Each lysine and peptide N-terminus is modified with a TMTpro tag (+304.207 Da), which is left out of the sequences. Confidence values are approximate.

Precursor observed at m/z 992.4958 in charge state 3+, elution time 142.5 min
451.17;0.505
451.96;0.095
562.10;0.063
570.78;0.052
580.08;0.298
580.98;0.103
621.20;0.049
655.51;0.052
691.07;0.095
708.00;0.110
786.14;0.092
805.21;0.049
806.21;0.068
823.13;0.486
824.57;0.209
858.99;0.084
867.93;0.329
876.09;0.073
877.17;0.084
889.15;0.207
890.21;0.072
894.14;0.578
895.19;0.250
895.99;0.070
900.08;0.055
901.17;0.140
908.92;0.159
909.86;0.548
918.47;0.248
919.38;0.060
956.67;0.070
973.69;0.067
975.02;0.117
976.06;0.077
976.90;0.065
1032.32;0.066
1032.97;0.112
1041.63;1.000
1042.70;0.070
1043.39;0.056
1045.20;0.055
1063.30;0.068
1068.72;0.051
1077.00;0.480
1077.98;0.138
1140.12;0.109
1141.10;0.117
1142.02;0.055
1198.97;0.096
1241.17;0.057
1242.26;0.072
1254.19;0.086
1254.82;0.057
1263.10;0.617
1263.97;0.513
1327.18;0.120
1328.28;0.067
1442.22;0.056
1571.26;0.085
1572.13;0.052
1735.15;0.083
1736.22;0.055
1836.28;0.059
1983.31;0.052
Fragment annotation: 451.17 [y1 +K], 580.08 [y2 +E], 708.00 [y3 +Q], 823.13 [y4 +D], 894.14 [y5 +A], 570.78 [y7^2+ +FV], 621.20 [y8^2+ +T], 824.57 [y11^2+ +DEY], 956.67 [y13^2+ +TY], 889.15 [b6], 1063.30 [b8 +SS], 1327.18 [b10 +TY], 1442.22 [b11 +D], 1571.26 [b12 +E], 786.14 [b12^2+], 867.93 [b13^2+ +Y], 918.47 [b14^2+ +T], 1041.63 [b16^2+ +FV], 1077.00 [b17^2+ +A], 1198.97 [b19^2+ +DQ], 1263.10 [b20^2+ +E], 562.10 [y2-18], 805.21 [y4-18], 806.21 [y4-17], 876.09 [y5-18], 877.17 [y5-17], 1045.20 [b8-18], 1032.32 [b16-18^2+], 691.07 [y3-17 or a4], 1254.19 [b20-18^2+ or b20-17^2+], 580.98 [y2 13C], 890.21 [b6 13C], 895.19 [y5 13C], 1328.28 [b10 13C], 1572.13 [b12 13C]
Suggested sequence: NVNSGLSSTYDEYTFVADQEK
Estimated confidence: 99%
PTMs: only the fixed ones | Formula: C118[13C]14H201N27[15N]4O46 | Calculated mass: 2974.4693 Da | Bond coverage: 12 of 20 | Measured neutral mass: 2974.466 Da | Order not fixed by the main ion series: N1-L6, T9-Y10, F15-V16

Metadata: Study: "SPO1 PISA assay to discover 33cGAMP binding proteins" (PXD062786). Biological source: Bacillus phage SPO1. The sample: material: phage-infected cell lysate; extract: soluble protein after heat treatment (PISA); multiplexed conditions: buffer control, 3′3′-cGAMP 200 µM, 3′3′-cGG 200 µM; heat gradient 48–58 °C. Protease used: trypsin. MS2 spectra: CID, acquired on Orbitrap Eclipse. Expect fragment mass errors of up to 0.5 m/z.